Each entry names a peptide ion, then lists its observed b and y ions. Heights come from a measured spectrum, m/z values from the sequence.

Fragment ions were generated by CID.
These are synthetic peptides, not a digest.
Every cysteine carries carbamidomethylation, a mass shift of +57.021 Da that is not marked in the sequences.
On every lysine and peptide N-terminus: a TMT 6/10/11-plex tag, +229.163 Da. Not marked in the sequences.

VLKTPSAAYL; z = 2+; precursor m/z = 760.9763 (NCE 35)
329.2386 <60> = b1;
437.2395 <20> = y4;
442.3227 <40> = b2;
542.8602 <150> = b6^2;
578.3787 <320> = b7^2;
613.8973 <999> = b8^2;
621.3243 <30> = y6;
695.4290 <669> = b9^2;
722.3719 <10> = y7;
799.5806 <70> = b3;
900.6282 <80> = b4;
1079.6299 <60> = y8;
1155.7501 <20> = b7;
1192.7139 <80> = y9;
1226.7872 <30> = b8

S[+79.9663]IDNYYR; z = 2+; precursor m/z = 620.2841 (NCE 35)
175.1190 <120> = y1;
338.1823 <260> = y2;
397.1686 <340> = b1;
501.2456 <360> = y3;
510.2526 <70> = b2;
615.2885 <999> = y4;
625.2796 <100> = b3;
730.3155 <380> = y5;
739.3225 <320> = b4;
843.3995 <899> = y6;
902.3858 <480> = b5;
1065.4492 <370> = b6

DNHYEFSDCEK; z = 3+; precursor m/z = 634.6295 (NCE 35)
298.6531 <93> = b3^2;
333.1781 <70> = y3^2;
345.1971 <116> = b1;
376.2757 <465> = y1;
380.1848 <256> = b4^2;
390.6916 <23> = y4^2;
444.7061 <906> = b5^2;
459.2401 <70> = b2;
505.3183 <395> = y2;
507.7418 <116> = y6^2;
518.2403 <488> = b6^2;
561.7563 <325> = b7^2;
572.2631 <46> = y7^2;
596.2990 <488> = b3;
619.2698 <999> = b8^2;
653.7948 <93> = y8^2;
665.3490 <581> = y3;
699.2851 <279> = b9^2;
722.3242 <46> = y9^2;
759.3623 <116> = b4;
763.8064 <209> = b10^2;
779.3457 <186> = y10^2;
780.3759 <395> = y4;
867.4080 <488> = y5;
888.4049 <139> = b5;
1014.4764 <325> = y6;
1035.4733 <23> = b6;
1143.5189 <70> = y7;
1237.5323 <23> = b8

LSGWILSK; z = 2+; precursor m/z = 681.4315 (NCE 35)
343.2543 <330> = b1;
376.2757 <300> = y1;
430.2863 <230> = b2;
463.3078 <619> = y2;
487.3078 <240> = b3;
576.3918 <769> = y3;
689.4759 <440> = y4;
786.4711 <639> = b5;
875.5552 <250> = y5;
899.5552 <529> = b6;
932.5767 <420> = y6;
986.5872 <210> = b7;
1019.6087 <999> = y7

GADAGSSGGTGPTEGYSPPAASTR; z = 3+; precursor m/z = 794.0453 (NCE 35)
276.1666 <10> = y2;
301.6665 <40> = y6^2;
350.1928 <240> = y7^2;
358.2288 <20> = b2;
363.1987 <100> = y3;
393.7089 <50> = y8^2;
434.2358 <80> = y4;
473.2557 <130> = b3;
475.2405 <30> = y9^2;
503.7513 <30> = y10^2;
505.2729 <70> = y5;
544.2928 <60> = b4;
568.2725 <20> = y11^2;
601.3143 <70> = b5;
602.3256 <120> = y6;
618.7964 <30> = y12^2;
667.3228 <90> = y13^2;
688.3463 <270> = b6;
695.8335 <120> = y14^2;
699.3784 <999> = y7;
746.3574 <270> = y15^2;
774.8681 <210> = y16^2;
775.3784 <500> = b7;
786.4105 <400> = y8;
803.3788 <40> = y17^2;
832.3998 <300> = b8;
846.8948 <60> = y18^2;
889.4213 <170> = b9;
890.4108 <100> = y19^2;
918.9216 <130> = y20^2;
949.4738 <170> = y9;
954.4401 <70> = y21^2;
990.4690 <210> = b10;
1006.4952 <420> = y10;
1011.9536 <60> = y22^2;
1047.4905 <110> = b11;
1135.5378 <60> = y11;
1144.5432 <20> = b12;
1236.5854 <20> = y12;
1245.5908 <30> = b13;
1333.6383 <20> = y13;
1374.6334 <20> = b14;
1431.6549 <80> = b15;
1594.7183 <20> = b16;
1681.7502 <120> = b17

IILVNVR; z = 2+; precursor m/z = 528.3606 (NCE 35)
175.1190 <190> = y1;
274.1874 <40> = y2;
343.2543 <450> = b1;
388.2303 <40> = y3;
456.3383 <320> = b2;
487.2987 <110> = y4;
569.4224 <549> = b3;
600.3828 <290> = y5;
668.4908 <470> = b4;
713.4669 <999> = y6;
782.5338 <669> = b5;
881.6022 <280> = b6